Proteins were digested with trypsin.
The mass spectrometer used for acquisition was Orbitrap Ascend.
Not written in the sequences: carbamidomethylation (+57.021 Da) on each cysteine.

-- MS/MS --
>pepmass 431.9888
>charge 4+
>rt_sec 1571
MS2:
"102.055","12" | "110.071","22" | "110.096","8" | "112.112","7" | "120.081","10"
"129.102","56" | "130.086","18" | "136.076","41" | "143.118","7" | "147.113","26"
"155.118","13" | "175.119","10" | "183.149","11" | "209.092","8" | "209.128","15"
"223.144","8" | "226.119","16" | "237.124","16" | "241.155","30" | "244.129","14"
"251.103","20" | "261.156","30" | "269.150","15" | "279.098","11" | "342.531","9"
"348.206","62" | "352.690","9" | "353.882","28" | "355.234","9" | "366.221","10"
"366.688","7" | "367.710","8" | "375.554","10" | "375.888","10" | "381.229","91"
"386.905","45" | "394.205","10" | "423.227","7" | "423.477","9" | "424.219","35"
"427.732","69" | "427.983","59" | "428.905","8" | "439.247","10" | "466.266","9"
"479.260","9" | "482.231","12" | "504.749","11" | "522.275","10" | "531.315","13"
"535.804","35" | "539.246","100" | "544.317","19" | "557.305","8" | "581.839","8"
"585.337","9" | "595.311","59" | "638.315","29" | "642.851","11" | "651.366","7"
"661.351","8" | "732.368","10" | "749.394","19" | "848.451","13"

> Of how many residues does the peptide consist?
The peptide is 14 residues long.

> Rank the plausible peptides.
[Delta:H(2)C(2)]-KLSQEHKPLVDYNK (very likely)

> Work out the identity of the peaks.
147.113 y1 | 261.156 y2 | 424.219 y3 | 539.246 y4 | 638.315 y5 | 848.451 y7 | 557.305 y9^2 | 155.118 b1 | 355.234 b3 | 749.394 b6 | 439.247 b7^2 | 544.317 b9^2 | 651.366 b11^2 | 129.102 y1-18 | 130.086 y1-17 | 244.129 y2-17 | 466.266 b4-17 | 595.311 b5-17 | 732.368 b6-17 | 366.688 b6-17^2 | 479.260 b8-17^2 | 535.804 b9-17^2 | 585.337 b10-17^2 | 642.851 b11-17^2 | 427.732 precursor-17^4 | 251.103 int(DY-28) | 279.098 int(DY) | 102.055 imm. E | 110.071 imm. H | 136.076 imm. Y | 427.983 precursor-17^4 isotope

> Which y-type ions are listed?
y1, y2, y3, y4, y5, y7 and y9.

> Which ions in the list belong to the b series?
b1, b3, b6, b7, b9 and b11.